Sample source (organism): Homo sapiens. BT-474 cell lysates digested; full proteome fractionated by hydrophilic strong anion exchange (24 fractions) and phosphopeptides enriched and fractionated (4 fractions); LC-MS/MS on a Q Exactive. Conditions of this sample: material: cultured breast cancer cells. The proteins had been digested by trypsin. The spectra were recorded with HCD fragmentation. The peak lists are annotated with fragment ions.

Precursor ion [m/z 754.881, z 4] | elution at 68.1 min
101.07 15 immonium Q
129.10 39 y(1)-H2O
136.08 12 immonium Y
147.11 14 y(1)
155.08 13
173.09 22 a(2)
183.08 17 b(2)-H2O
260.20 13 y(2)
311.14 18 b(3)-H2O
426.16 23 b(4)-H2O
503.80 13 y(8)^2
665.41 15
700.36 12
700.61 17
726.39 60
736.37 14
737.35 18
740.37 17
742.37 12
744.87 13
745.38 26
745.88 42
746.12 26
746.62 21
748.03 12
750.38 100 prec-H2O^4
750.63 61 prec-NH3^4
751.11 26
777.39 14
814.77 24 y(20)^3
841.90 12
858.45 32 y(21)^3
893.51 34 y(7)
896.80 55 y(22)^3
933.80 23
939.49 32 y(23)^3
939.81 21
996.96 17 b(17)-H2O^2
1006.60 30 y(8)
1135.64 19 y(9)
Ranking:
1. EAQDMLNHSEKEKNNLEIDLNYKLK (90%)
Modifications: none
Formula: C129H210N36O45S
Intensity explained: 59%
Measured neutral mass: 3015.495 Da
Order not fixed by the main ion series: E1-A2, L6-L16, D19-K23